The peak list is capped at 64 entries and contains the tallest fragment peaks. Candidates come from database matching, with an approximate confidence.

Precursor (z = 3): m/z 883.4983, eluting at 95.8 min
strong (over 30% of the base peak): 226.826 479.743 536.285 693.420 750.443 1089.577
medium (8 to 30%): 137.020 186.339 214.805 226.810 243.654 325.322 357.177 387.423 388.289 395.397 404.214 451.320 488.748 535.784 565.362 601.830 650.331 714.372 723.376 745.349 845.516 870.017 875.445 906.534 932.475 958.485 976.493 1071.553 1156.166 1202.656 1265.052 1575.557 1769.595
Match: [+304.2071]-TEDPQTIIQDILAGVGGANK[+304.2071]
Reliability: firm
Alternatives: none
Modified residues: a TMTpro tag on the N-terminus and a TMTpro tag on K20
Elemental formula: C103[13C]14H196N26[15N]4O38
Share of listed intensity explained: 37%
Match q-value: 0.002
From protein: UDP-N-acetylmuramoyl-L-alanyl-D-glutamate--2,6-diaminopimelate ligase (murE, Q6MIF4)
Location: 418-437
Labelled peaks:
mz,ion
451.320,y1 +K[+304.2071]
565.362,y2 +N
693.420,y4 +GA
750.443,y5 +G
906.534,y7 +GV
650.331,b3 +[+304.2071]-TED
875.445,b5 +PQ
976.493,b6 +T
1089.577,b7 +I
1202.656,b8 +I
958.485,b6-18
1071.553,b7-18
357.177,internal IQD

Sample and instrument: The sample was sourced from Bdellovibrio bacteriovorus HD100. Sample details: strain: HD100 and K-12 MG1655; material: cell pellet; genotype: wild type; medium: Ca/HEPES buffer. Proteolysis was carried out with trypsin. Instrument of acquisition: Orbitrap Fusion Lumos.